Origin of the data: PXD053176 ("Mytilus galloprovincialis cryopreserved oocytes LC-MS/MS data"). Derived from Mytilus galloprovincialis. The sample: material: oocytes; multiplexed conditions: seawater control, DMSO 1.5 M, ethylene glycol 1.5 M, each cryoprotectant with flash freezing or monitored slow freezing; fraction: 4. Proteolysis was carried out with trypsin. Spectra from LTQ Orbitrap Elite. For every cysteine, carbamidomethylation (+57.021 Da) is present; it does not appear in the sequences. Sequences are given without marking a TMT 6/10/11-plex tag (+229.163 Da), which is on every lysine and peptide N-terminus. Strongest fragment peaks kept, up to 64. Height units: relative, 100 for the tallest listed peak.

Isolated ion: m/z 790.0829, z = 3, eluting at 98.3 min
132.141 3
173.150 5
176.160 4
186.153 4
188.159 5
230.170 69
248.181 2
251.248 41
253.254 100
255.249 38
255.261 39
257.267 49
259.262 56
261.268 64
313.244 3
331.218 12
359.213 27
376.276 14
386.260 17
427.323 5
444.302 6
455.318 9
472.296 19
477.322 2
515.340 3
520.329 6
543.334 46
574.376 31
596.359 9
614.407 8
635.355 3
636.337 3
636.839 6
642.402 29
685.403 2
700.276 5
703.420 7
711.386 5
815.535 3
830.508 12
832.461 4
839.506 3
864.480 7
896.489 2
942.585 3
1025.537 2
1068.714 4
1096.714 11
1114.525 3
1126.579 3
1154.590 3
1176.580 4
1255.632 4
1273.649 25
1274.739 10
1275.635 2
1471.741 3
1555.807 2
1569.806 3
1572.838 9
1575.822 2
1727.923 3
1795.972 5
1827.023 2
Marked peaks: {"cleaved tag": 230.17, "y1": 376.28, "y3": 596.36, "b6++": 636.34, "y4": 711.39, "b3": 830.51, "b8": 1471.74}
Interpretation: QKDYYDAESVDGYK, 90%
PTMs: only the fixed ones; Molecular formula: C98[13C]12H165N20[15N]3O34; Theoretical neutral mass: 2367.2203 Da; Error: +2.8 ppm; Explained intensity: 13%; Protein match: GPI-anchor transamidase component GPAA1 (MGAL_10B049340, A0A8B6FPW3); Measured neutral mass: 2367.227 Da